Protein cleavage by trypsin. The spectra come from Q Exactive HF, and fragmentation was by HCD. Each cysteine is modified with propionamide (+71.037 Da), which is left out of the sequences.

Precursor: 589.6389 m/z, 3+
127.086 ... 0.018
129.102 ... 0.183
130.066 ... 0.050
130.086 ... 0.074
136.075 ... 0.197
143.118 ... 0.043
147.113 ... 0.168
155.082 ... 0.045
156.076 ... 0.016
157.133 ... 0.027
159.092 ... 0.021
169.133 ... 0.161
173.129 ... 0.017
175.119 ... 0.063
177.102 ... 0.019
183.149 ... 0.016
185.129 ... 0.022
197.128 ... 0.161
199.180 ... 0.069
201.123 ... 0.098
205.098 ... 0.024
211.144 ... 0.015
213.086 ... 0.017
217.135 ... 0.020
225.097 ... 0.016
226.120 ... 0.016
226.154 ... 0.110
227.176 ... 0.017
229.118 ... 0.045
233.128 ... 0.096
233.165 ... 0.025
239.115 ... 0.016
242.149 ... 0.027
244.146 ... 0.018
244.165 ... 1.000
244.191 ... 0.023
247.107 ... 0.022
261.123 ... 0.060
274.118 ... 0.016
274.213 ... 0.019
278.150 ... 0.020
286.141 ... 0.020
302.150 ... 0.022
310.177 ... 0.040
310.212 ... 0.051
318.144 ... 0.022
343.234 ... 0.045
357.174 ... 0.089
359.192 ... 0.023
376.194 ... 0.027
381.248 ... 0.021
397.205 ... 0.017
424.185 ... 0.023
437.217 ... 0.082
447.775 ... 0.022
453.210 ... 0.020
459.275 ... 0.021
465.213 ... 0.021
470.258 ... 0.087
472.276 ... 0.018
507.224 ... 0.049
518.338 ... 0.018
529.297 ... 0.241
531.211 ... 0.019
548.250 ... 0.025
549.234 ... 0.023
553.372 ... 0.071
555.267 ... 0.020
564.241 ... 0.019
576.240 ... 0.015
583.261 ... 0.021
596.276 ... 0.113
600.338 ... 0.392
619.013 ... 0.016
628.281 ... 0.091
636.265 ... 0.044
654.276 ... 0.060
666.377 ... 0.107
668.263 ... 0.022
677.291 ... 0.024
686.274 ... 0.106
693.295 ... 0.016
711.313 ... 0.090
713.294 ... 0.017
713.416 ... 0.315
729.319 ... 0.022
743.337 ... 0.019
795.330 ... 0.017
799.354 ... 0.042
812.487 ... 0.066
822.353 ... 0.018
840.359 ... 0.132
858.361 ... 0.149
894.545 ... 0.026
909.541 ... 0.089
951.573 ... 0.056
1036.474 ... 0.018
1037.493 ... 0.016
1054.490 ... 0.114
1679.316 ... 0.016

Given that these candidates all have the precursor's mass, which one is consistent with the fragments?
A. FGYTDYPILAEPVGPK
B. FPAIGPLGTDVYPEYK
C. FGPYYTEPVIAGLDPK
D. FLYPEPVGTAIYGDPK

Final answer: C, FGPYYTEPVIAGLDPK. Series b and y, matched ions: 3 for A, 2 for B, 16 for C and 3 for D.

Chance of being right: 99%
Assigned peaks: y2 = 244.165, y6 = 600.338, y7 = 713.416, y5 = 529.297, imm. Y = 136.075, y1-H2O = 129.102, y1 = 147.113, int. PV-CO = 169.133, int. PV = 197.128, b7 = 858.361, b7-H2O = 840.359, b9 = 1054.490, y2-H2O = 226.154, int. LD-CO = 201.123, int. PY-CO = 233.128, b5 = 628.281, b6-H2O = 711.313, int. AGLD = 357.174, y9 = 909.541, a4 = 437.217, y1-NH3 = 130.086, y8 = 812.487, int. PYYTE = 654.276, int. PY = 261.123, int. PVI = 310.212, int. GP = 155.082, int. LD = 229.118, int. IA-CO = 157.133, int. IAG = 242.149, b2 = 205.098, y3 = 359.192, int. PYY = 424.185, b6 = 729.319, int. IA = 185.129, b3 = 302.150, int. GPY = 318.144, b4 = 465.213, int. PVIA = 381.248, int. GLD = 286.141, a2 = 177.102, y4 = 472.276, int. GP-CO = 127.086, b9-H2O = 1036.474, int. DP = 213.086